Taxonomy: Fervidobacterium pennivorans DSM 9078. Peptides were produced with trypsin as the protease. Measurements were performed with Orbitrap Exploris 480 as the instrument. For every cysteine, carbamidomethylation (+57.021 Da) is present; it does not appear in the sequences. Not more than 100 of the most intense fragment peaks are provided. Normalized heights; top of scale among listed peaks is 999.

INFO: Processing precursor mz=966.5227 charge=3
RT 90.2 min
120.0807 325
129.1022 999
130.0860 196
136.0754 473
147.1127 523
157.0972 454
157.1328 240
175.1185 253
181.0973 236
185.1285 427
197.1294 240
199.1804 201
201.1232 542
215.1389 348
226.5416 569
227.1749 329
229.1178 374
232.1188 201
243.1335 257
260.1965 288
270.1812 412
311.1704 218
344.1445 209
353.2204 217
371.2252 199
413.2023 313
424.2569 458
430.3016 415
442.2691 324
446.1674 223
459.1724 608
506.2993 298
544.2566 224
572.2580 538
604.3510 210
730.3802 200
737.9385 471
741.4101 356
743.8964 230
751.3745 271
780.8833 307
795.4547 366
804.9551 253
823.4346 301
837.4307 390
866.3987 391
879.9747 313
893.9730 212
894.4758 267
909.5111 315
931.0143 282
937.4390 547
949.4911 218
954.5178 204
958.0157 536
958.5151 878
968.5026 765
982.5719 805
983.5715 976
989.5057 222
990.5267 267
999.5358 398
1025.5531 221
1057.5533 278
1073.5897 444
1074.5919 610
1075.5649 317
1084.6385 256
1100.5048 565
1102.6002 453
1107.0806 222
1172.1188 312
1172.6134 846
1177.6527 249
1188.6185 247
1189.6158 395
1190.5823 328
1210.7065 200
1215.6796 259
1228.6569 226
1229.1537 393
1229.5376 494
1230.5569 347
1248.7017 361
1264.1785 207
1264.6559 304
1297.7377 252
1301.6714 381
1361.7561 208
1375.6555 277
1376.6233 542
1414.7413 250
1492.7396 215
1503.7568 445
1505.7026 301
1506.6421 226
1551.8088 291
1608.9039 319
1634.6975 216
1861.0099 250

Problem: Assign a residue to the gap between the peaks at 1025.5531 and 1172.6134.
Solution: Peak-to-peak difference 147.0603; matches phenylalanine (F), residue mass 147.0684.

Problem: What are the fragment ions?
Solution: 147.11 y1 +K | 604.35 y6 | 741.41 y7 +H | 954.52 y9 +NV | 1025.55 y10 +A | 1172.61 y11 +F | 1301.67 y12 +E | 1414.74 y13 +L | 1551.81 y14 +H | 1861.01 y17 +PVI | 931.01 y17 2+ | 999.54 y18 2+ +H | 1172.12 y21 2+ +MVD | 1228.66 y22 2+ +I | 1264.18 y23 2+ +A | 157.10 b2 +GV | 270.18 b3 +L | 371.23 b4 +T | 442.27 b5 +A | 130.09 y1-NH3 | 823.43 y8-NH3 | 990.53 y18-H2O 2+ | 353.22 b4-H2O | 424.26 b5-H2O | 1215.68 b12-H2O | 129.10 a2 | 120.08 F immonium | 1229.15 y22 2+ isotope

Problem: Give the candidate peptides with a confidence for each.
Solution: GVLTAIMVDHPVIHLEFANVHAALAMK
P(correct): 0.99

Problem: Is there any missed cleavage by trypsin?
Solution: Missed cleavages: none.

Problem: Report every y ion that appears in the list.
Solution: y1, y6, y7, y9, y10, y11, y12, y13, y14, y17, y18, y21, y22 and y23.

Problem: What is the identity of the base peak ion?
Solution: Ion a2 is the peak at m/z 129.1022: the first 2 residues (GV), charge 1+, minus CO.

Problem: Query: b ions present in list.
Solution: b2, b3, b4 and b5.